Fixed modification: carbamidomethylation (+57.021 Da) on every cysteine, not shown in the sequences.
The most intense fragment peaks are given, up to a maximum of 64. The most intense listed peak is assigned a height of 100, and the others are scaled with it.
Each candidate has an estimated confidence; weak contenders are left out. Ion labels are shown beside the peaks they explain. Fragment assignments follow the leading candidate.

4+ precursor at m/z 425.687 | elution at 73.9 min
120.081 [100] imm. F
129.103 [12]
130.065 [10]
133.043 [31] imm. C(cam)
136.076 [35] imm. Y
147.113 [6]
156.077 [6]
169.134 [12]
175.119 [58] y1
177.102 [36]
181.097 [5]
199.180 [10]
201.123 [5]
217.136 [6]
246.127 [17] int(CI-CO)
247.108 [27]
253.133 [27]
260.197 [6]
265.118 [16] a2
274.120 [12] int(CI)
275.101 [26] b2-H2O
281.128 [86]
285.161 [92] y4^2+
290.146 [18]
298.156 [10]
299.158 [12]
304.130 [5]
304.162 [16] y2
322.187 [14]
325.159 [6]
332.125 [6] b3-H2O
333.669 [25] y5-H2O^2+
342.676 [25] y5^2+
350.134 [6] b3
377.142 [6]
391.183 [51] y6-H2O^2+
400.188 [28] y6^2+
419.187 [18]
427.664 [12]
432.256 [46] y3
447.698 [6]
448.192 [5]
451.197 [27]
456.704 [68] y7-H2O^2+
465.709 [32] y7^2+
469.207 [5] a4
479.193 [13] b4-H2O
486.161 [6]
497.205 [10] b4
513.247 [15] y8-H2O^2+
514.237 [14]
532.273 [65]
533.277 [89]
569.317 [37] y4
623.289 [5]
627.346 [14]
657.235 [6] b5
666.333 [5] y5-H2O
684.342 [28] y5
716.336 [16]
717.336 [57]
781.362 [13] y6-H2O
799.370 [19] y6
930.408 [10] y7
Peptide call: EYGFCIMDN[+0.9840]HKER
Conf.: very high, 99%
Modified residues: deamidation on N9; Chemical formula: C72H106N20O24S2; Monoisotopic mass: 1698.7130 Da; Share of listed intensity explained: 56%; Backbone bonds with an ion: 10 of 12; Source protein: DNA topoisomerase 1 (TOP1, P11387); Protein positions: 337-349; Observed mass: 1698.719 Da; Order not fixed by the main ion series: E1-G3

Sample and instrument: The analysed material came from Homo sapiens. Sample details: material: peripheral blood mononuclear cell nuclear extract; treatment: none (nuclear proteome); extract: nuclear extract, FASP digest; method: label-free, SAX fractionation; fraction: SAX pH 5. Cleavage enzyme: trypsin. Peptide fragmentation: HCD.